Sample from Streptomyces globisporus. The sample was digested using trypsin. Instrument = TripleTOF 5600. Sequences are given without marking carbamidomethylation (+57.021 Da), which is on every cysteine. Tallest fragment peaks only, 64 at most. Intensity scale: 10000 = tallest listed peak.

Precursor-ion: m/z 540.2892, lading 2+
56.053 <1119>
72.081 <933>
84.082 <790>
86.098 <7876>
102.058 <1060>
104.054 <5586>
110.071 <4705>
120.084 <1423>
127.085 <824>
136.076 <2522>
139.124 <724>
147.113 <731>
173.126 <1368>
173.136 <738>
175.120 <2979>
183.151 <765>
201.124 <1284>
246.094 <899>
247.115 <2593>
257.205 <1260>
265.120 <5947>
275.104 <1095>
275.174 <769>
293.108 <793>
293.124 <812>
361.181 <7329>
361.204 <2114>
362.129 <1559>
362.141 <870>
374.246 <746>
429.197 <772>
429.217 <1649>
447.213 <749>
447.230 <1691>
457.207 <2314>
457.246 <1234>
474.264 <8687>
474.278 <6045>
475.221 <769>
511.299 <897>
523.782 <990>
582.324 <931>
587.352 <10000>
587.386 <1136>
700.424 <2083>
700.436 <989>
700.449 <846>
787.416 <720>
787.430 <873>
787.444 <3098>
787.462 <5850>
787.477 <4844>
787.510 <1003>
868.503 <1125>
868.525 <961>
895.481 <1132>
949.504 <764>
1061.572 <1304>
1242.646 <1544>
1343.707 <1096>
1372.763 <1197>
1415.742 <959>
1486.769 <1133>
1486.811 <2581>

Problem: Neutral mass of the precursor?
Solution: Result 1078.564 Da; calc: (m/z − 1.00728) × 2.

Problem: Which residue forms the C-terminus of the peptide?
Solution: The residue is arginine (R).

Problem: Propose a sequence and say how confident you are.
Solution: EYSLLLGER
Confidence in the match: 99%
Competing matches: -

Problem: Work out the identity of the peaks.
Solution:
immonium L/I 86.098
immonium Y 136.076
int(SL-CO) 173.126
y1+ 175.120
int(SL) 201.124
a2+ 265.120
b2-H2O+ 275.104
b2+ 293.108
y3+ 361.181
b3-H2O+ 362.129
y4-NH3+ 457.246
y4+ 474.264
b4-H2O+ 475.221
y5+ 587.352
y6+ 700.436
y7+ 787.462

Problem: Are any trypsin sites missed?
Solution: No missed cleavages.

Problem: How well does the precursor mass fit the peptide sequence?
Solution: That is an error of -1.9 ppm, since the calculated m/z is 540.2902.